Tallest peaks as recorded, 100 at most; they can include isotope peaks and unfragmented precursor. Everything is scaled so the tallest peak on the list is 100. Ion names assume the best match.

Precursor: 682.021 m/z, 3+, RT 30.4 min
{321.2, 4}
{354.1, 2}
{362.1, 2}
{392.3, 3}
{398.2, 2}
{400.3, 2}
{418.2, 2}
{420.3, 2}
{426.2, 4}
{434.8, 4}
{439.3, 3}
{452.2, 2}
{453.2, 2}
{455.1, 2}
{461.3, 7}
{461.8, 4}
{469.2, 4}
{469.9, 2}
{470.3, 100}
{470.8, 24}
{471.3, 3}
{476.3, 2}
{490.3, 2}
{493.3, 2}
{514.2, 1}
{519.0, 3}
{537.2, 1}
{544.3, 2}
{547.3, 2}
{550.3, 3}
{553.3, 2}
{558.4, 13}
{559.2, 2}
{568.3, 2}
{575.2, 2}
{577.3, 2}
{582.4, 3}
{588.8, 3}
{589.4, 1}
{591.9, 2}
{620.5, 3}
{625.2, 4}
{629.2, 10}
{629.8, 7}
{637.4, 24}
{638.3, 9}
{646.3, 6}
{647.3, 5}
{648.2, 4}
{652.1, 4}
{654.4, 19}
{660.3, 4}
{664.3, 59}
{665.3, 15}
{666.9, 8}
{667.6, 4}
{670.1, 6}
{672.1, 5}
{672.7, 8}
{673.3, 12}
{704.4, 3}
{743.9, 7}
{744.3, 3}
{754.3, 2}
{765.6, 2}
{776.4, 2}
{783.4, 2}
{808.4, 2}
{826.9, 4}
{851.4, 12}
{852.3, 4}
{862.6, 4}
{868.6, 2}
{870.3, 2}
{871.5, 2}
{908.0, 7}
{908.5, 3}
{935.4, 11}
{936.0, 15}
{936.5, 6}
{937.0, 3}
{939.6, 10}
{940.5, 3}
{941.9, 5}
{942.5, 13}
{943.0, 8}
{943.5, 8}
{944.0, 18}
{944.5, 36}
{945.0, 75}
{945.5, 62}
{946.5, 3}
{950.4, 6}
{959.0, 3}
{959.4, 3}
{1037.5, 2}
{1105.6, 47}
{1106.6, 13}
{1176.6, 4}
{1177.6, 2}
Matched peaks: [(461.3, "y4+"), (558.4, "y5+ +P"), (868.6, "y8+ +PGR"), (434.8, "y8++"), (939.6, "y9+ +A"), (704.4, "y13++"), (776.4, "y15++ +GS"), (392.3, "b1+ +[+304.2071]-S"), (550.3, "b3+ +TG"), (1105.6, "b8+"), (1176.6, "b9+ +A"), (743.9, "b12++ +PGR"), (936.0, "b16++"), (851.4, "y8-NH3+"), (470.3, "y9++ or y13+++"), (637.4, "b4+ or b10++"), (559.2, "y5+ 13C"), (852.3, "y8-NH3+ 13C"), (940.5, "y9+ 13C"), (1106.6, "b8+ 13C"), (1177.6, "b9+ 13C")]
Proposed peptide: [+304.2071]-STGSPQQDAPGRPASQR (very strong)
Elemental formula: C77[13C]7H139N27[15N]2O30 | Calculated monoisotopic mass: 2043.0418 Da | Share of listed intensity explained: 32% | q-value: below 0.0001 | Taxon: Streptomyces formicae

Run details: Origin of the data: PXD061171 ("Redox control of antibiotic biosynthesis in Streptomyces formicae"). The sample analysed here came from Streptomyces formicae. Sample conditions: material: whole-cell biomass; medium: SFM agar; time: 5 days growth. Digestion was done with trypsin. Tandem mass spectra were obtained on Orbitrap Eclipse by means of CID fragmentation. Fragment m/z values are accurate only to about 0.5.